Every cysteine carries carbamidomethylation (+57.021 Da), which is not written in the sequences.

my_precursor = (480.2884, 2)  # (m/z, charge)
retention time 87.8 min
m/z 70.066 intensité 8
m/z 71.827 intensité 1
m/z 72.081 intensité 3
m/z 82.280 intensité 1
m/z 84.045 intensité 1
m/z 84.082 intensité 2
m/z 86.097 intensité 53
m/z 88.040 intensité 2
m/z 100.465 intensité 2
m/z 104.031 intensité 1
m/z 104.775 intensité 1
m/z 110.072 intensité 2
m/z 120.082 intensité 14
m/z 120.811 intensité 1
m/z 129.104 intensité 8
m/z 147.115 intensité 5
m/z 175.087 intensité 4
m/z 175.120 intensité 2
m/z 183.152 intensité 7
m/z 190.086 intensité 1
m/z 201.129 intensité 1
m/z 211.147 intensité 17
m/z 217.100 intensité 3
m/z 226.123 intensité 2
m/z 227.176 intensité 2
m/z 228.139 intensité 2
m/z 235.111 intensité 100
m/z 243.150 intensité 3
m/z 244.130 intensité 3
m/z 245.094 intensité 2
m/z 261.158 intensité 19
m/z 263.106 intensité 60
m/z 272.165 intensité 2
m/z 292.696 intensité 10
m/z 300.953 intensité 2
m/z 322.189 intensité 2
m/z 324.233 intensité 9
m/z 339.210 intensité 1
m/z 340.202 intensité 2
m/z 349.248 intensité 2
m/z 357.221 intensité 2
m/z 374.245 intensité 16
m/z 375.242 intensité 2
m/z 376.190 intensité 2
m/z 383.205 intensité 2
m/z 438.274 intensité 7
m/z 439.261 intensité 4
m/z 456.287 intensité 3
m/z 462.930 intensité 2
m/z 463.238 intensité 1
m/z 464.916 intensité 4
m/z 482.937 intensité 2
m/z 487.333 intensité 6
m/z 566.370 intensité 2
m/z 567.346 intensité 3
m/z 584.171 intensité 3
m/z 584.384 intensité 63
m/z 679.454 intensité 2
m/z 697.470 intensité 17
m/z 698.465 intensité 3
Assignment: DFLPLLNK
Estimated probability: 0.99
Calculated monoisotopic mass: 958.5488 Da
Cleavages seen: 6 of 7
Protein: Protein XRP2 (RP2, O75695)
Protein positions: 287-294
Protein's organism: Homo sapiens
Residues whose order the peaks leave open: D1-F2
Marked peaks: y(1) (147.115), y(2) (261.158), y(3) (374.245), y(4) (487.333), y(5) (584.384), y(5)++ (292.696), y(6) (697.470), b(2) (263.106), b(3) (376.190), y(1)-H2O (129.104), y(2)-H2O (243.150), y(2)-NH3 (244.130), y(3)-NH3 (357.221), b(2)-H2O (245.094), a(1) (88.040), a(2) (235.111), LP-CO internal (183.152), LP internal (211.147), LL internal (227.176), LN internal (228.139), LPL internal (324.233), PLLN internal (438.274), imm. P (70.066), imm. K-NH3 (84.082), imm. L/I (86.097), imm. F (120.082)

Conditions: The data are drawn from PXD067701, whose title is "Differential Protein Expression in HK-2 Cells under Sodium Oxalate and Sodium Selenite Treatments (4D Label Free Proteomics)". Sample origin: Homo sapiens. Sample details: strain: HK-2; material: cells. Enzyme used for proteolysis: trypsin. Precursors were fragmented using HCD; instrument: Q Exactive.